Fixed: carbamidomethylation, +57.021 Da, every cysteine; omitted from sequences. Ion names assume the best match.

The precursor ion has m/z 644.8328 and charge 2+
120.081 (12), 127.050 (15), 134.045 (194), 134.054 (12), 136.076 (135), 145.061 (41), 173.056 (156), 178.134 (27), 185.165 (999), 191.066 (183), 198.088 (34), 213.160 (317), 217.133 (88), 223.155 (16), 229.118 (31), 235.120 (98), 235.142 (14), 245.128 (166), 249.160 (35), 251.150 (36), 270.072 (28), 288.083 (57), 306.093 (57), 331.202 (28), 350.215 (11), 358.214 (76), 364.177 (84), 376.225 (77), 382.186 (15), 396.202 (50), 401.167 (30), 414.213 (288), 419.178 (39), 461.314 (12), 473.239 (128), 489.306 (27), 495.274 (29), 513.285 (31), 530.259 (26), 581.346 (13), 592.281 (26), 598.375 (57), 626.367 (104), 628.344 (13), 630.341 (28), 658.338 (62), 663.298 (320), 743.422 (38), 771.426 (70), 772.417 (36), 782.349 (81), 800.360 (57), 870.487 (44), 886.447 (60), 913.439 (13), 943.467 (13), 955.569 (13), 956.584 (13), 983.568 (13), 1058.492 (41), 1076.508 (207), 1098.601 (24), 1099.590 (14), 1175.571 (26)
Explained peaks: 134.045 y1 +N[Deamidated]; 191.066 y2 +G; 306.093 y3 +D; 419.178 y4 +I; 663.298 y6 +PF; 800.360 y7 +H; 913.439 y8 +I; 1076.508 y9 +Y; 1175.571 y10 +V; 213.160 b2 +LV; 376.225 b3 +Y; 489.306 b4 +I; 626.367 b5 +H; 870.487 b7 +PF; 983.568 b8 +I; 1098.601 b9 +D; 173.056 y2-H2O; 288.083 y3-H2O; 401.167 y4-H2O; 782.349 y7-H2O; 1058.492 y9-H2O; 358.214 b3-H2O; 185.165 a2; 461.314 a4; 598.375 a5; 217.133 int PF-CO; 223.155 int IH-CO; 229.118 int ID; 235.120 int HP; 245.128 int PF; 251.150 int IH; 382.186 int HPF; 414.213 int YIH; 473.239 int PFID; 495.274 int IHPF; 513.285 int VYIH; 530.259 int PFIDG; 120.081 immonium F; 136.076 immonium Y
First choice: LVYIHPFIDGN[Deamidated], probability 99%
Formula: C62H89N13O17 | Mass error: +0.9 ppm | Explained intensity: 85% | Cleavages seen: 9 of 10 | From protein: Protein adenylyltransferase FICD (FICD, Q9BVA6) | Location: 359-369 | Precursor neutral mass: 1287.651 Da | Residues the ladder does not order: P6-F7

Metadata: Sample: Homo sapiens. Experimental condition: method: LC-MS/MS Q Exactive. How were the ions fragmented? By HCD.